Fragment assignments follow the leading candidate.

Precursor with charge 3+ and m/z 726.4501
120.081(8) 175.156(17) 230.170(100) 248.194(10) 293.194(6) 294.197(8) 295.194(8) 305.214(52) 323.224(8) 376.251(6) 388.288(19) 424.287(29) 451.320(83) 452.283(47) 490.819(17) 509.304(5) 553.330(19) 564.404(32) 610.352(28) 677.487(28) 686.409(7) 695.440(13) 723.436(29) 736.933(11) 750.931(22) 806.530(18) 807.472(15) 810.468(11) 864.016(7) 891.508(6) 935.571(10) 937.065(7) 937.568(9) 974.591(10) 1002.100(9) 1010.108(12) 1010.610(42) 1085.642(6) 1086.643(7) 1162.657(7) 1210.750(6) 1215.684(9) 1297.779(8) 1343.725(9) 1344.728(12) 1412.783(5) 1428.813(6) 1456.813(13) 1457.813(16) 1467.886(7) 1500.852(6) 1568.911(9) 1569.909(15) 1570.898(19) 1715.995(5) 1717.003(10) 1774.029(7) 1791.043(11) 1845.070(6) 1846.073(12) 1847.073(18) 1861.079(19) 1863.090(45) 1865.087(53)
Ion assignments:
120.081: immonium F
305.214: whole tag
424.287: a(1)+
451.320: y(1)+
452.283: b(1)+
553.330: b(2)+
564.404: y(2)+
610.352: b(3)+
677.487: y(3)+
686.409: b(7)++
695.440: a(4)+
723.436: b(4)+
750.931: b(8)++
806.530: y(4)+
807.472: b(9)++
810.468: b(5)+
864.016: b(10)++
935.571: y(5)+
1500.852: b(8)+
Hits:
1) [+304.2071]-FTGLSK[+304.2071]EELLK[+304.2071]	firm
Modifications: a TMTpro tag on the N-terminus, a TMTpro tag on K6 and a TMTpro tag on K11; Monoisotopic mass: 2176.3289 Da; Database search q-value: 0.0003; Measured neutral mass: 2176.328 Da

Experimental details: Source species: Rattus norvegicus. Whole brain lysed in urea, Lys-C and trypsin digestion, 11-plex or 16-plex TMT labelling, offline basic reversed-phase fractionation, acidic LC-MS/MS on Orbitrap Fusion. Recorded for this sample: material: whole brain. Digest: trypsin. MS instrument: Orbitrap Fusion | fragmentation: HCD.